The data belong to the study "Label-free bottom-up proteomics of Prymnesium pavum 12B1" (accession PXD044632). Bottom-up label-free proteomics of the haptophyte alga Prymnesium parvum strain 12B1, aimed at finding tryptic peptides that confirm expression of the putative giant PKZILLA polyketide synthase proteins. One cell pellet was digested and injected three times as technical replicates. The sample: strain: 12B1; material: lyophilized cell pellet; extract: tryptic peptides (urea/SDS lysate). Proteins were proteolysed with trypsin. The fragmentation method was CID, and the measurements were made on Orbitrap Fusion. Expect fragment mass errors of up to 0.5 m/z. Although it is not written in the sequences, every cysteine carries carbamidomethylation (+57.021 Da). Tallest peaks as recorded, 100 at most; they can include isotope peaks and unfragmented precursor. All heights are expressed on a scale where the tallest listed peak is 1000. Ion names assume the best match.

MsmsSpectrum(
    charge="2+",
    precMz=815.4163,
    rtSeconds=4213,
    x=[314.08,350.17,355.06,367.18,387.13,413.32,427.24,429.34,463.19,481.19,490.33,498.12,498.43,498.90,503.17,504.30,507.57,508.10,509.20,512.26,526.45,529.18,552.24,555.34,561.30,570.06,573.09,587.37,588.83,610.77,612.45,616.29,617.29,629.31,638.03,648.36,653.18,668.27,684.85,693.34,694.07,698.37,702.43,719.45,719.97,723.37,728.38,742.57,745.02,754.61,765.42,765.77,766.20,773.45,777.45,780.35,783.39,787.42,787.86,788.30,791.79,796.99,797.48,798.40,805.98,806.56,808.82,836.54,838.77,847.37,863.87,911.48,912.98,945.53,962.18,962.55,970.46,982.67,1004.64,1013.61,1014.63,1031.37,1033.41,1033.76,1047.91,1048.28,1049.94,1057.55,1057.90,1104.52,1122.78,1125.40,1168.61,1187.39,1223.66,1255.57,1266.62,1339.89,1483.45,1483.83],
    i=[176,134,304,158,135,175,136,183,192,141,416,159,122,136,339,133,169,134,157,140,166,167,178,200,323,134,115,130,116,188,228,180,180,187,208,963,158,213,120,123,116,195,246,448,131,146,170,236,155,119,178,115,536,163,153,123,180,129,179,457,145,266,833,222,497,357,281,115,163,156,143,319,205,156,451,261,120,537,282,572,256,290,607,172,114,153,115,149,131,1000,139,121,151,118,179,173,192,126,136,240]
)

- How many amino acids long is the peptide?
  The peptide is 16 residues long.

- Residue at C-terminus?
  Lysine, symbol K.

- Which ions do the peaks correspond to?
  427.24 [b4] | 490.33 [y4] | 498.43 [a5] | 526.45 [b5] | 561.30 [y5] | 648.36 [y6] | 668.27 [b7] | 702.43 [y14²⁺ or y7-NH3] | 719.45 [y7] | 765.42 [b8-H2O] | 783.39 [b8] | 805.98 [parent-H2O²⁺] | 847.37 [y8] | 911.48 [b9] | 962.18 [y9] | 982.67 [b10] | 1033.41 [y10] | 1104.52 [y11] | 1255.57 [b13] | 1483.83 [b15]

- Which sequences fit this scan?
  {"LLAEVAADQASADEVK": "high"}